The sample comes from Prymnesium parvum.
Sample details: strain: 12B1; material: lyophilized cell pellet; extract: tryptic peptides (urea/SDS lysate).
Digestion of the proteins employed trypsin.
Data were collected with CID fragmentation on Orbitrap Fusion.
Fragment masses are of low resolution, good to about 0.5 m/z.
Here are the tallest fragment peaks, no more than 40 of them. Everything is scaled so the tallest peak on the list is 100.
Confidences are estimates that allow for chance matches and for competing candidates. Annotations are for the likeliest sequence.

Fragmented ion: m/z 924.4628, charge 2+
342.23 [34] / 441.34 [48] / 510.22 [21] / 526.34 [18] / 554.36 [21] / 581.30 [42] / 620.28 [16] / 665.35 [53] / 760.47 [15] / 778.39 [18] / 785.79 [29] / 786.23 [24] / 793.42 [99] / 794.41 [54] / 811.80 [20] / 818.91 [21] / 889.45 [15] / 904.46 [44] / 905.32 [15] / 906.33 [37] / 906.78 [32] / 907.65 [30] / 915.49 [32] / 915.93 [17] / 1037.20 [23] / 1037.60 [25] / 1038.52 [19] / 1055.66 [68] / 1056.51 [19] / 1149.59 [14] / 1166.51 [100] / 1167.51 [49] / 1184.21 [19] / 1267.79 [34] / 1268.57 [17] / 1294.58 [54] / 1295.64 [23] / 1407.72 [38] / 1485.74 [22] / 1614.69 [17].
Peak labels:
- y4, 510.22
- y5, 581.30
- y7, 793.42
- y10, 1166.51
- y11, 1294.58
- y12, 1407.72
- b3, 342.23
- b4, 441.34
- b5, 554.36
- b9, 1055.66
- b11, 1267.79
- b13, 1485.74
- b14, 1614.69
- b6-NH3, 665.35
- a5, 526.34
- b9-H2O or y9, 1037.60
- precursor-H2O^2, 915.49
- y7 13C, 794.41
- b9 13C, 1056.51
- y10 13C, 1167.51
- y11 13C, 1295.64
Proposed peptide: IVEVLKEDEPDAFESK (prob. 99%)
Modifications: none; Mass error: -4.9 ppm; Intensity explained: 67%; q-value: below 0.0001; Source protein: Uncharacterized protein (AB1Y20_004969, A0AB34J568); Residues: 454-469; Species: Prymnesium parvum; Neutral mass: 1846.911 Da; Order not shown by the fragments: I1-E3, E7-E9, P10-D11, S15-K16